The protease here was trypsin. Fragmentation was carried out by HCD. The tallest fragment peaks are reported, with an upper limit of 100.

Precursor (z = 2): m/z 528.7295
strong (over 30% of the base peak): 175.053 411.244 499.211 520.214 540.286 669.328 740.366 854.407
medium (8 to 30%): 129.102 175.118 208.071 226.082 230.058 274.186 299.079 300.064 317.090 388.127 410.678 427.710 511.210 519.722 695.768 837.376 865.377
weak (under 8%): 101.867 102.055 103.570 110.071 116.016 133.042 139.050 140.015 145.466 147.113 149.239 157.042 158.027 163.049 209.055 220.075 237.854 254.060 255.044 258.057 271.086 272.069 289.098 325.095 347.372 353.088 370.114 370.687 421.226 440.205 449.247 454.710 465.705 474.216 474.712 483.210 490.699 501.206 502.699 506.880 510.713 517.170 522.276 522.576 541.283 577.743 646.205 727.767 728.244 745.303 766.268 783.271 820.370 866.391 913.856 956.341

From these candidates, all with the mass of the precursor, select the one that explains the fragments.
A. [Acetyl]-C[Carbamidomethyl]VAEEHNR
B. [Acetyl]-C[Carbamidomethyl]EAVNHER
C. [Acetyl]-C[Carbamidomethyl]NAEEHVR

[Acetyl]-C[Carbamidomethyl]NAEEHVR, choice C. Matched fragment ions of the b and y series: 3 for A, 3 for B and 14 for C.

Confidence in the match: near certain, 99%
Interpreted peaks: 175.118 [y1+] | 274.186 [y2+] | 411.244 [y3+] | 540.286 [y4+] | 669.328 [y5+] | 740.366 [y6+] | 370.687 [y6++] | 854.407 [y7+] | 427.710 [y7++] | 317.090 [b2+] | 388.127 [b3+] | 517.170 [b4+] | 646.205 [b5+] | 783.271 [b6+] | 522.276 [y4-H2O+] | 837.376 [y7-NH3+] | 299.079 [b2-H2O+] | 300.064 [b2-NH3+] | 370.114 [b3-H2O+] | 175.053 [a1+] | 289.098 [a2+] | 519.722 [precursor-H2O++] | 520.214 [precursor-NH3++] | 102.055 [imm(E)] | 110.071 [imm(H)] | 133.042 [imm(C(cam))]